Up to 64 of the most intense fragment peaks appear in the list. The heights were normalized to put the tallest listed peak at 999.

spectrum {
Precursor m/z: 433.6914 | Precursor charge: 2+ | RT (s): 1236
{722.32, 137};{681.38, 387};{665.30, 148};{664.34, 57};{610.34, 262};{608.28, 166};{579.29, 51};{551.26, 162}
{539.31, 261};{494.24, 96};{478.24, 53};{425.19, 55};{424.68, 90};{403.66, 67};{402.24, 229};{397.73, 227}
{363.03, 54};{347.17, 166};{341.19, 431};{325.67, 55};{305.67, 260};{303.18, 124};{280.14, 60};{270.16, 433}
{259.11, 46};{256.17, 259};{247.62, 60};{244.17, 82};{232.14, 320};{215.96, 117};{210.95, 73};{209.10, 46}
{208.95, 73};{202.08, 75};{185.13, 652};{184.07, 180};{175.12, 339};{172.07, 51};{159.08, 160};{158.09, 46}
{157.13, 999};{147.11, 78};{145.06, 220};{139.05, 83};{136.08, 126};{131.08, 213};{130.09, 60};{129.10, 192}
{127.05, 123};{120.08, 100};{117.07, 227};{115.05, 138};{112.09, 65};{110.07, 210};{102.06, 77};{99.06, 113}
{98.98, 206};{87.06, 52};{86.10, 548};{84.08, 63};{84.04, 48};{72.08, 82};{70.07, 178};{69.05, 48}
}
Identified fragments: 175.12 y1 +R, 232.14 y2 +G, 347.17 y3 +D, 494.24 y4 +F, 551.26 y5 +G, 608.28 y6 +G, 665.30 y7 +G, 722.32 y8 +G, 145.06 b2 +GS, 202.08 b3 +G, 259.11 b4 +G, 158.09 y1-NH3, 127.05 b2-H2O, 184.07 b3-H2O, 117.07 a2, 172.07 int GGG, 112.09 Imm-R-NH3, 120.08 Imm-F
Possible identities:
1. GSGGGGFDGR: 99%
Chemical formula: C34H51N13O14; Monoisotopic mass: 865.3678 Da; Explained intensity: 25%; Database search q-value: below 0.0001; From protein: W2 domain-containing protein (Esi_0163_0043, D7FM33); Location: 218-227; Precursor neutral mass: 865.368 Da
Likely co-fragmented peptide: ALAAHVQR, 2+, precursor 433.25. Ions: 185.13 b2, 256.17 b3, 303.18 y2, 402.24 y3, 539.31 y4, 610.34 y5, 681.38 y6

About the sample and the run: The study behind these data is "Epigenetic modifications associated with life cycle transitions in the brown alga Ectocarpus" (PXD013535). In terms of species, the sample is from Ectocarpus siliculosus. Experimental condition: strain: Ec32; material: histones from isolated nuclei; extract: acid-extracted histones, SDS-PAGE gel band, protease digest. The protease here was trypsin. Acquisition details: instrument Q Exactive HF-X, fragmentation HCD.